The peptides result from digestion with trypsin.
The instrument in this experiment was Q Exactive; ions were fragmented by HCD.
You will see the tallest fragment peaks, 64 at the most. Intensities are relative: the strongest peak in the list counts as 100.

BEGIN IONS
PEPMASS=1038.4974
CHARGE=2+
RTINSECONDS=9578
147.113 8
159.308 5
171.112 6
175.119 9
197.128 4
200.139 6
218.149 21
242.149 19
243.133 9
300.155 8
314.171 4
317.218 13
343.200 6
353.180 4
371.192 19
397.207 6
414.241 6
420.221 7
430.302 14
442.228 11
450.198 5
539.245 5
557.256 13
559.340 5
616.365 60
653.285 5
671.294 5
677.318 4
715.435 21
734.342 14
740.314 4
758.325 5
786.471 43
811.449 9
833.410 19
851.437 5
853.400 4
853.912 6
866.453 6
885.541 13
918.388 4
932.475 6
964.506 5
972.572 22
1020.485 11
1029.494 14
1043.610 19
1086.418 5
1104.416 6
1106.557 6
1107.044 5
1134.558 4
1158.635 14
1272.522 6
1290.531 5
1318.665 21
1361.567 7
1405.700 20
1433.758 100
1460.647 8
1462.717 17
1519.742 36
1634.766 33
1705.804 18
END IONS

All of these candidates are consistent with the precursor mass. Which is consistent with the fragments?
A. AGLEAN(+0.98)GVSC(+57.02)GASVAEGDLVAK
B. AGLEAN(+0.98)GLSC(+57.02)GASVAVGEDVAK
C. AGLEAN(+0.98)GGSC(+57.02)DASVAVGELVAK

Option: C; peptide: AGLEAN(+0.98)GGSC(+57.02)DASVAVGELVAK.

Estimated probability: 0.99
Annotation:
147.113  y1
171.112  GL internal
200.139  y2-H2O
218.149  y2
242.149  b3
243.133  LE internal
300.155  GLE internal
314.171  LEA internal
317.218  y3
343.200  a4
353.180  b4-H2O
371.192  b4
430.302  y4
442.228  b5
539.245  b6-H2O
557.256  b6
559.340  y5
616.365  y6
653.285  b8-H2O
671.294  b8
715.435  y7
740.314  b9-H2O
758.325  b9
786.471  y8
853.400  y18²⁺
885.541  y9
972.572  y10
1029.494  prec-H2O²⁺
1043.610  y11
1086.418  b12-H2O
1104.416  b12
1158.635  y12
1272.522  b14-H2O
1290.531  b14
1318.665  y13
1361.567  b15
1405.700  y14
1462.717  y15
1519.742  y16
1634.766  y17
1705.804  y18